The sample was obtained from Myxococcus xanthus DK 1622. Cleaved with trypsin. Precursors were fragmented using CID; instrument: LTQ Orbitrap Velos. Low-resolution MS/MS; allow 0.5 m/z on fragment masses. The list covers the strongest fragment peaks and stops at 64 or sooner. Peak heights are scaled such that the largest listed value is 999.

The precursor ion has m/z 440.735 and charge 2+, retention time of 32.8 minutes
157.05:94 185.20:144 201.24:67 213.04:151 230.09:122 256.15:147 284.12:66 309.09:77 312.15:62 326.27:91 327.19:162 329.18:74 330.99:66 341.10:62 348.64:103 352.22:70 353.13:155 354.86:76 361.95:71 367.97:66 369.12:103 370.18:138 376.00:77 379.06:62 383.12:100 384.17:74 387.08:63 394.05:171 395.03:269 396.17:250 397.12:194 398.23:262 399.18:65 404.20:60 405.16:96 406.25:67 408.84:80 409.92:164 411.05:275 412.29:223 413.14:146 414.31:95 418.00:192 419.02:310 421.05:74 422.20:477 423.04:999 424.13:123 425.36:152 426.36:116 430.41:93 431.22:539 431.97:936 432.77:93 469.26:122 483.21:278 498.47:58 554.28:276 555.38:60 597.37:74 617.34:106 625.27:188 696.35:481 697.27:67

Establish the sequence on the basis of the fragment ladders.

The precursor sits at m/z 440.735 with charge 2+, so the neutral mass is 879.455 Da.

The y ladder begins at 19.018 (water plus a proton) and is read from the C-terminus:
y2 213.04: +194.02 = a gap consistent with G + H, or P + P
y3 284.12: +71.08 = A
y5 483.21: +199.09 = a gap consistent with A + K/Q
y6 554.28: +71.07 = A
y7 625.27: +70.99 = A
y8 696.35: +71.08 = A
Intact peptide (MH+) less the final y ion: 184.11 = a gap consistent with A + L/I, or P + S

The b series is read from the N-terminus and starts from a proton (1.007):
b2 185.20: +184.19 = a gap consistent with A + L/I, or P + S
b3 256.15: +70.95 = A
b4 327.19: +71.04 = A
b5 398.23: +71.04 = A
b6 469.26: +71.03 = A
b7 597.37: +128.11 = K/Q
Subtract the last b ion from the whole peptide (MH+, less water): 265.08 = a gap consistent with H + K/Q

Together the steps give [gap 184.19]AAAA(K/Q)A[gap 194.02], with each open stretch written as its mass.

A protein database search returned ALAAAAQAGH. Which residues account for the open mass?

The gap of 184.19 is AL, calculated 184.121.
The gap of 194.02 is GH, calculated 194.080.
Calculated mass 879.456 Da; observed 879.455 Da.

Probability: 99%
What each peak is: 157.05 a2+, 185.20 b2+, 213.04 y2+, 256.15 b3+, 284.12 y3+, 309.09 b4-H2O+, 327.19 b4+, 348.64 y8++, 398.23 b5+, 399.18 b5+ isotope, 405.16 y9++, 431.97 precursor-H2O++, 469.26 b6+, 483.21 y5+, 554.28 y6+, 555.38 y6+ isotope, 597.37 b7+, 625.27 y7+, 696.35 y8+, 697.27 y8+ isotope